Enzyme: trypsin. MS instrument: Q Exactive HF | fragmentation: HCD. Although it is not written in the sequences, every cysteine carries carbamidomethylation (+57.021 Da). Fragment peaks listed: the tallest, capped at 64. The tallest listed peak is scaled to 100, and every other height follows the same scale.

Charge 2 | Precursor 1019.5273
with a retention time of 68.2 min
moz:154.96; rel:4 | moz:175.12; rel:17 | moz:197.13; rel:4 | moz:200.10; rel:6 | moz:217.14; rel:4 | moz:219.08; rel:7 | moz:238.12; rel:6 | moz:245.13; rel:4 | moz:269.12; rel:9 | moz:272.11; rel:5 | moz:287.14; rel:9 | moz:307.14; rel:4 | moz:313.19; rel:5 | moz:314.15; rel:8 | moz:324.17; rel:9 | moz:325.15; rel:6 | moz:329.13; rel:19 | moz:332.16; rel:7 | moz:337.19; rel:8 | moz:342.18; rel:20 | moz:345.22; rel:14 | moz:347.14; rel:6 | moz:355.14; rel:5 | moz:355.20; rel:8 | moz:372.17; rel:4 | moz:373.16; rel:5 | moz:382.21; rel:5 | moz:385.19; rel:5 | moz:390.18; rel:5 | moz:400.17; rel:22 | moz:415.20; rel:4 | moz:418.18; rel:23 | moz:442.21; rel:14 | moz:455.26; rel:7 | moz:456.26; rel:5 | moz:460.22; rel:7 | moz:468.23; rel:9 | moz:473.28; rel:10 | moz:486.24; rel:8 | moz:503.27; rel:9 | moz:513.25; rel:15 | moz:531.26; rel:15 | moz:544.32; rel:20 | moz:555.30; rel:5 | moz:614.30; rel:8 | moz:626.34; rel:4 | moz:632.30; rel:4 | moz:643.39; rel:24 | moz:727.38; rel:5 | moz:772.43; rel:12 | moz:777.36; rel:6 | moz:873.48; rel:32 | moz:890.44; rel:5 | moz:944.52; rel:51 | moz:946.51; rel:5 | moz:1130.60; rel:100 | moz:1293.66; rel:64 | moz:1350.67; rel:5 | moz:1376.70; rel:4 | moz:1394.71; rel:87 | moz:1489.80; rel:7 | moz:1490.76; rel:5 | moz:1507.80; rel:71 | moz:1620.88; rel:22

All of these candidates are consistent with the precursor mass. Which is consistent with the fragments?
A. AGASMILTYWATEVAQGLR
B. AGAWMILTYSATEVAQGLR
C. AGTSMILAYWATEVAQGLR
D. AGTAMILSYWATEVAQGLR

Final answer: A, AGASMILTYWATEVAQGLR. b and y ions that find a matching peak: 17 for A, 9 for B, 10 for C and 10 for D.

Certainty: 99%
Ion assignments:
m/z 175.12: y1
m/z 345.22: y3
m/z 473.28: y4
m/z 544.32: y5
m/z 643.39: y6
m/z 772.43: y7
m/z 873.48: y8
m/z 944.52: y9
m/z 1130.60: y10
m/z 1293.66: y11
m/z 1394.71: y12
m/z 1507.80: y13
m/z 1620.88: y14
m/z 200.10: b3
m/z 287.14: b4
m/z 418.18: b5
m/z 531.26: b6
m/z 456.26: y4-NH3
m/z 1376.70: y12-H2O
m/z 1489.80: y13-H2O
m/z 1490.76: y13-NH3
m/z 269.12: b4-H2O
m/z 400.17: b5-H2O
m/z 513.25: b6-H2O
m/z 626.34: b7-H2O
m/z 727.38: b8-H2O
m/z 390.18: a5
m/z 503.27: a6
m/z 217.14: internal MI-CO
m/z 219.08: internal SM
m/z 245.13: internal MI
m/z 314.15: internal SMI-H2O
m/z 332.16: internal SMI
m/z 347.14: internal GASM